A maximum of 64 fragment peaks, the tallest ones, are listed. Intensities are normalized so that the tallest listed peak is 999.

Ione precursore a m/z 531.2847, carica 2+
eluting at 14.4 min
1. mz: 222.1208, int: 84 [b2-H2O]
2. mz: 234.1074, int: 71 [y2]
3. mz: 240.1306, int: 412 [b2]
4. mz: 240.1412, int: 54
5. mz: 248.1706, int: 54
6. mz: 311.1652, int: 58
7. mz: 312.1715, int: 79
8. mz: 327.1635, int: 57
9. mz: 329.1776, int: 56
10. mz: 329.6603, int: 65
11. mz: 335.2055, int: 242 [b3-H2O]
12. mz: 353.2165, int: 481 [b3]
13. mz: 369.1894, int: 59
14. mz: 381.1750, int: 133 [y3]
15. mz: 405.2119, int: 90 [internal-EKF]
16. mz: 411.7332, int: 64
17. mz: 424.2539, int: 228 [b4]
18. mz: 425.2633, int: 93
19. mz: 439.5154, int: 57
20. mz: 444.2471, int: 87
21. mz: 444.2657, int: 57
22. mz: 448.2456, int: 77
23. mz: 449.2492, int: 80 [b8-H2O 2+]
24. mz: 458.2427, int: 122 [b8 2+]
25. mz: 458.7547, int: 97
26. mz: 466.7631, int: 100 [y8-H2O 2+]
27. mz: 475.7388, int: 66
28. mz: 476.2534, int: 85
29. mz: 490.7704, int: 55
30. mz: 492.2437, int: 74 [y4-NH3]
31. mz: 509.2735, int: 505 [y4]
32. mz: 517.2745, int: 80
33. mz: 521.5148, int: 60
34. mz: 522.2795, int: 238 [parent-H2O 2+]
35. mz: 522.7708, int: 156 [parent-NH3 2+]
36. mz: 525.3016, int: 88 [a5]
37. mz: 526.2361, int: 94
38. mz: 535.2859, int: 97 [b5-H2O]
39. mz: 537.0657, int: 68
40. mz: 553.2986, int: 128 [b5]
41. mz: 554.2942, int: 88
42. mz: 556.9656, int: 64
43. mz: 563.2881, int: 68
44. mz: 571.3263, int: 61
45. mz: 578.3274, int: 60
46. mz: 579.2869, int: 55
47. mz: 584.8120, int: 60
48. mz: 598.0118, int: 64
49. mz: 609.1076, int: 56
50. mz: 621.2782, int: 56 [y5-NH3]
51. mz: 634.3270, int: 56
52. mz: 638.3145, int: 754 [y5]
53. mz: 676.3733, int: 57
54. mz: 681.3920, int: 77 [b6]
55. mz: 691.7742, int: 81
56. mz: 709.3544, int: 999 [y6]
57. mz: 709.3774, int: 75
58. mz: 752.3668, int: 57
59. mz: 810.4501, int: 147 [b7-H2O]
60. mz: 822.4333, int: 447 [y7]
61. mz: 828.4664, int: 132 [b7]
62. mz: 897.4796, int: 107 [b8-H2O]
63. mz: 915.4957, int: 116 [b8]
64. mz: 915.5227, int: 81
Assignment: (pyro)-QKIAEKFSQ, 99%
Modified residues: cyclisation to pyroglutamate on the N-terminus | Formula: C48H76N12O15 | Error: -0.4 ppm | Intensity explained: 71% | Residues the ladder does not order: Q1-K2

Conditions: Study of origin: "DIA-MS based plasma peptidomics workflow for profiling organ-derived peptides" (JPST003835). Sampled organism(s): Mus musculus. Sample details: material: pancreas; extract: endogenous peptide extract. Protease: none. Measured on timsTOF HT.